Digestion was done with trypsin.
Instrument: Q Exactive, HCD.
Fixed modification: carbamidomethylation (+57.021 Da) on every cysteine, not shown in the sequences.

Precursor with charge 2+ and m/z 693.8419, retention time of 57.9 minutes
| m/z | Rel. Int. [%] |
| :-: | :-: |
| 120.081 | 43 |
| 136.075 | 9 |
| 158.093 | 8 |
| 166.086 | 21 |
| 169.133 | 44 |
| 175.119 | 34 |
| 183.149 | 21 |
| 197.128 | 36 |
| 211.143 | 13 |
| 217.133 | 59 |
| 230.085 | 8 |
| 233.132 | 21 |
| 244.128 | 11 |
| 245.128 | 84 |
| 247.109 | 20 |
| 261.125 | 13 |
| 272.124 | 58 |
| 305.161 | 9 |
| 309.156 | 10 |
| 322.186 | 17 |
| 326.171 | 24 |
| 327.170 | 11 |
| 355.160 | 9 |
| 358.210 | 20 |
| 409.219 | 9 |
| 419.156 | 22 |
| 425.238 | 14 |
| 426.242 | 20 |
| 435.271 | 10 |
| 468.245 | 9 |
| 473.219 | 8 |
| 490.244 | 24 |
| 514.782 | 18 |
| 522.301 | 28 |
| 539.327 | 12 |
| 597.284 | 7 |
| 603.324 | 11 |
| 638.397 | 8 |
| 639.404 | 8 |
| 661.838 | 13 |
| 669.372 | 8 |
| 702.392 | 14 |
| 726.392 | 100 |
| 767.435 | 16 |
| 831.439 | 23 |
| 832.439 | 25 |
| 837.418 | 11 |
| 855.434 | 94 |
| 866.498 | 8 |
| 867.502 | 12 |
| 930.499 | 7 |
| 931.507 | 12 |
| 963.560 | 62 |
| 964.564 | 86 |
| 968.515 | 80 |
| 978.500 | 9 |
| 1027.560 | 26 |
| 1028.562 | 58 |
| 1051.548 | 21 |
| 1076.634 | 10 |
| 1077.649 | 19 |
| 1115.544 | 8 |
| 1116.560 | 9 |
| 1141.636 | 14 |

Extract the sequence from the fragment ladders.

The neutral mass calculated from the precursor m/z 693.8419 and charge 2+ is 1385.669 Da.

The y ions, taken from the C-terminus, build up from water plus a proton (19.018):
y1 175.119: +156.101 = R
y2 322.186: +147.067 = F
y3 435.271: +113.085 = L/I
y4 522.301: +87.030 = S
y5 669.372: +147.071 = F
y6 726.392: +57.020 = G
y7 855.434: +129.042 = E
y8 968.515: +113.081 = L/I
y9 1115.544: +147.029 = M(+15.99)
Between the last y ion and the whole peptide (MH+): 271.13 = a gap consistent with D + R

Here is the b series, read from the N-terminus and starting from a proton (1.007):
b? 272.124: +271.117 = a gap consistent with D + R
b? 419.156: +147.032 = M(+15.99)

These singly charged ions give only part of the sequence: [271.117]M(+15.99)LEGFSLFR. L is written for L/I.

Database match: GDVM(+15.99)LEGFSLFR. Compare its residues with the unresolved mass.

GDV accounts for the 271.117 gap (calc. 271.117).
Calculated mass 1385.665 Da; observed 1385.669 Da.

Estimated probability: 99%
Fragment annotation: {"immonium F": 120.08, "y1-NH3": 158.09, "y1": 175.12, "a3": 244.13, "b3": 272.12, "y2-NH3": 305.16, "y2": 322.19, "b4-CH4SO": 355.16, "b4": 419.16, "y3": 435.27, "b5-CH4SO": 468.25, "y4": 522.30, "b6-CH4SO": 597.28, "parent-CH4SO^2+": 661.84, "y5": 669.37, "y6": 726.39, "y7-H2O": 837.42, "y7": 855.43, "y8": 968.52, "y9-CH4SO": 1051.55, "y9": 1115.54}